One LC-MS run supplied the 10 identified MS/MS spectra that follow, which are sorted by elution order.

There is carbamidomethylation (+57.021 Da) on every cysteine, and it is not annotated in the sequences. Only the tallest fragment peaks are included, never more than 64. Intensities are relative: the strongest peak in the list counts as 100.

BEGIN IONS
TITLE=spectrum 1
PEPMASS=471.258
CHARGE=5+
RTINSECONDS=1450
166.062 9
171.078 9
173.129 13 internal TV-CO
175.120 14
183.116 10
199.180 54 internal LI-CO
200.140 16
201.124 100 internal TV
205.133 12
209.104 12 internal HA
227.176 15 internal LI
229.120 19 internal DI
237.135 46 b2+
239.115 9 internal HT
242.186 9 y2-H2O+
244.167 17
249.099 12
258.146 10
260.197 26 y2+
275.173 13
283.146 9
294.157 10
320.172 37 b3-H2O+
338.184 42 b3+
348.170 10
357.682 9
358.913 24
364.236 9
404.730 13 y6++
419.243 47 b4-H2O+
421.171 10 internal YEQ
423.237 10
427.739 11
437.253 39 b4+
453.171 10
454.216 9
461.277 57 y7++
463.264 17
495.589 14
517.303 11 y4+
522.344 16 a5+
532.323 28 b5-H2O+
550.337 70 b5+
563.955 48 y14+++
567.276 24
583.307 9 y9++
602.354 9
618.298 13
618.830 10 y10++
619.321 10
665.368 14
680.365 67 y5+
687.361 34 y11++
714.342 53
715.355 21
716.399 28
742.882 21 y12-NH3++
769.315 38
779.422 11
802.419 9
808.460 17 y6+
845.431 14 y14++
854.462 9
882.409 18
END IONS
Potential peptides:
1. VHTVLISTQHAEDIKYEQLK	very high, 99%

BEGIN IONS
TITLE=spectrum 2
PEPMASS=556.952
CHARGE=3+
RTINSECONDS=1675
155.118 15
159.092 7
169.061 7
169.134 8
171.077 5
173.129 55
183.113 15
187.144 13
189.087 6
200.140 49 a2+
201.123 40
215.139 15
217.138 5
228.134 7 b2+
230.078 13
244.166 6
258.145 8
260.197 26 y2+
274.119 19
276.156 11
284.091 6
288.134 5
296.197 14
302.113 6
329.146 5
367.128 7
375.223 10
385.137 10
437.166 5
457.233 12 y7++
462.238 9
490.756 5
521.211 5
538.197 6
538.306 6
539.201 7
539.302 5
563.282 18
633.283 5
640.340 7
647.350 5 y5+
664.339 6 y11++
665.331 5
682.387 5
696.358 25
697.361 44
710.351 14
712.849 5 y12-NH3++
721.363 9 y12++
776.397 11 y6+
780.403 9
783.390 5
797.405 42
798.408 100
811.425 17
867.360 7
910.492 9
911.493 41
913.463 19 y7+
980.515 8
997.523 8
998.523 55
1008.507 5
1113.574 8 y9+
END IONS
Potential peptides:
1. NINDVSIHELNCLK	very high, 99%

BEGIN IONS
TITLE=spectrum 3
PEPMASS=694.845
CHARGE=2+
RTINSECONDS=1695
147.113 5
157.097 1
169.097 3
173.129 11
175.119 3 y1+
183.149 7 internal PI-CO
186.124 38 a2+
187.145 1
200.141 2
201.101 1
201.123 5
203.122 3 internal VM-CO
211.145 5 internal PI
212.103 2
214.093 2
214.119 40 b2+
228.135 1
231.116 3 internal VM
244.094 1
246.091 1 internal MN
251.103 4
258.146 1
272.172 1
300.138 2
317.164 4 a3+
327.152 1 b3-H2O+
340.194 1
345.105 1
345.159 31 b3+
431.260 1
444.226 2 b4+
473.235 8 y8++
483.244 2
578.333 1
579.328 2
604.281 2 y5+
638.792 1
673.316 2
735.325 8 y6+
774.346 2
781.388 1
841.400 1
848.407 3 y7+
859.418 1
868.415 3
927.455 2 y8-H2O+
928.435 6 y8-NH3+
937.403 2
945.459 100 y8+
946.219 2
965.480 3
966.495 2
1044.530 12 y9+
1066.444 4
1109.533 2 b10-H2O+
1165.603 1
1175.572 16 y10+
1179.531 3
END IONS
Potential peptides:
1. NVMVPIMNNNSR	very high, 99%

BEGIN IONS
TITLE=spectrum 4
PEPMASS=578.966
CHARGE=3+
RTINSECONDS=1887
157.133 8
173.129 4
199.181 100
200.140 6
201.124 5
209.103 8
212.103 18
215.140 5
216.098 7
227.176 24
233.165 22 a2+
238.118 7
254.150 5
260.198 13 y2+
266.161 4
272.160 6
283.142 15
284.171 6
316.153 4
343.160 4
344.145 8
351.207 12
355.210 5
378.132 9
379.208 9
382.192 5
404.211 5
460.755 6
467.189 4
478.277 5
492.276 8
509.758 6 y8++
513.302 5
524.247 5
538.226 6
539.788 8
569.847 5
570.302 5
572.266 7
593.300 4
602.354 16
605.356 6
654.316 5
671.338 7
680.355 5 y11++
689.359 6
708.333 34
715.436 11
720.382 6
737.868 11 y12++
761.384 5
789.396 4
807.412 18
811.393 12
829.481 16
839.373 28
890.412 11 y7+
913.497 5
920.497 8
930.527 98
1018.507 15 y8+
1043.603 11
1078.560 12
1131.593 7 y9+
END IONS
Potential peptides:
1. LFDDIIKEENEEIK	high, 90%

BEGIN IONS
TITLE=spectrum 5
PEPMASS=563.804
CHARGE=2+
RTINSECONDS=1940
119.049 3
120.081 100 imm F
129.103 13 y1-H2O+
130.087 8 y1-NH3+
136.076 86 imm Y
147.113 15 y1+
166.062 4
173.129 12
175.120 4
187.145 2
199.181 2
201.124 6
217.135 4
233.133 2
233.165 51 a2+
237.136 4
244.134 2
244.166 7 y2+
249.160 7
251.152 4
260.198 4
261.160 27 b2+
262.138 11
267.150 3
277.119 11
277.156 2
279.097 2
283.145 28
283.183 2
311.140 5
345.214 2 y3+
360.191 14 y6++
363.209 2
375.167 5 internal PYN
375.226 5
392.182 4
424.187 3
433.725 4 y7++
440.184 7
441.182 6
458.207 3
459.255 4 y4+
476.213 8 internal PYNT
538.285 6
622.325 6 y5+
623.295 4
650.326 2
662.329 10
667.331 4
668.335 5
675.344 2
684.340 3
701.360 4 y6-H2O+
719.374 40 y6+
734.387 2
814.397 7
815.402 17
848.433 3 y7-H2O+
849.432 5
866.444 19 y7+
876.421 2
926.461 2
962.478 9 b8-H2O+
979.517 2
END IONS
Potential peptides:
1. FLFPYNTPK	very high, 99%
Likely interfering peptide: YFFEYIDK/2 at m/z 562.77, with 262.14 -> y2+ | 311.14 -> b2+ | 375.23 -> y3+ | 458.21 -> b3+ | 538.29 -> y4+ | 667.33 -> y5+ | 814.40 -> y6+

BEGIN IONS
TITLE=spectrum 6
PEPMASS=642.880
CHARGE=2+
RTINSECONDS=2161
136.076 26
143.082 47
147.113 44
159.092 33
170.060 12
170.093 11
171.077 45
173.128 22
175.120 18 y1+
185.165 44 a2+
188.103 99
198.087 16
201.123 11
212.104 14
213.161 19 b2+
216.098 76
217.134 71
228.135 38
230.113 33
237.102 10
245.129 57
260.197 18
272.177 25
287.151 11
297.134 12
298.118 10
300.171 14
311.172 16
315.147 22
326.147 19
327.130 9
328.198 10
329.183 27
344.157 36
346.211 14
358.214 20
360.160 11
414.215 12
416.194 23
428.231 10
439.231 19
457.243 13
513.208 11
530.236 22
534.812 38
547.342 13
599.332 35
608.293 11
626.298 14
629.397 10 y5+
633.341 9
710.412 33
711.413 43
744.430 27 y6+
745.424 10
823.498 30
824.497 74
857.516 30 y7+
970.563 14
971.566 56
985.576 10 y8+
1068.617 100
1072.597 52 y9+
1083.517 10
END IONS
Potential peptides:
1. VLSQIDLDIIR	high, 90%

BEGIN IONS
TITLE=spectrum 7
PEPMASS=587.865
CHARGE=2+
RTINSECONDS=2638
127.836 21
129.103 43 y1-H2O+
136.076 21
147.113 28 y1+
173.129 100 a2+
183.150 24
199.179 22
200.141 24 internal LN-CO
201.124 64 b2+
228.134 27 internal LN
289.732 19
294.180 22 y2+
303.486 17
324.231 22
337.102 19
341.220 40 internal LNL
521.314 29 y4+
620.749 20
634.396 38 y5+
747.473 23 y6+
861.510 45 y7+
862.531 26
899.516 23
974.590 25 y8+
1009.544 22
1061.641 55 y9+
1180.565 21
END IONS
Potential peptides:
1. ISLNLINIFK	very high, 99%

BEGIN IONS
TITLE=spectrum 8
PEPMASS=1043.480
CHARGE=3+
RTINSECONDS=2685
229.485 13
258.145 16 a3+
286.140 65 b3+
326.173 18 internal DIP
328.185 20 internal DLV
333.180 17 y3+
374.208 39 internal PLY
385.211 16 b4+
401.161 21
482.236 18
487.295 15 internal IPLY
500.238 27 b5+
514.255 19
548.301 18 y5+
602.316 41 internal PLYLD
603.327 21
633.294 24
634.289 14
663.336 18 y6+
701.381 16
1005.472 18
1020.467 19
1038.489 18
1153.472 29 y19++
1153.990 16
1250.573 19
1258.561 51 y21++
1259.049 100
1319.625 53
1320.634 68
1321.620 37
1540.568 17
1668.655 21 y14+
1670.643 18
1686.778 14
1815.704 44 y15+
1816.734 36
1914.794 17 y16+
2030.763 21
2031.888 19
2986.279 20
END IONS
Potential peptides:
1. GDLVDIPLYLDVFEENEEMEDDSKGEK	high, 90%

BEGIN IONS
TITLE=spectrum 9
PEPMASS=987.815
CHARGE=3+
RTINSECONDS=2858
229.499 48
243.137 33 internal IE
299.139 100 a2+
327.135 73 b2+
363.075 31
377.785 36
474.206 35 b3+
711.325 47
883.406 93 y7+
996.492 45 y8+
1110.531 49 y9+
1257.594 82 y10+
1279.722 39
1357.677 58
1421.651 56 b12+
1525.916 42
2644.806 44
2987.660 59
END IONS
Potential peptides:
1. YYFVGNNLTYADLAVFNLYDDIETK	high, 90%

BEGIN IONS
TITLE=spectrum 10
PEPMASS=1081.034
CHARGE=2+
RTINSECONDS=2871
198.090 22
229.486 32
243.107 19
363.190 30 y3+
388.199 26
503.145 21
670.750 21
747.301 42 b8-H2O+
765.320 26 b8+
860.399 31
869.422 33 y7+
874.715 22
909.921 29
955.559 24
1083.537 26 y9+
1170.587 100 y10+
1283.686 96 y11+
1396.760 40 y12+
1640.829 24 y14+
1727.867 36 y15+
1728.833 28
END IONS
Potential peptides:
1. AGTGFSDEILSTLYETLSEK	high, 90%

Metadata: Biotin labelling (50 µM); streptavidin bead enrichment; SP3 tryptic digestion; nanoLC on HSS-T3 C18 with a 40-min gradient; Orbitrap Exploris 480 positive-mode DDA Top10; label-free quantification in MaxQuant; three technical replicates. The protein sample was treated with trypsin for digestion. The method of fragmentation was HCD.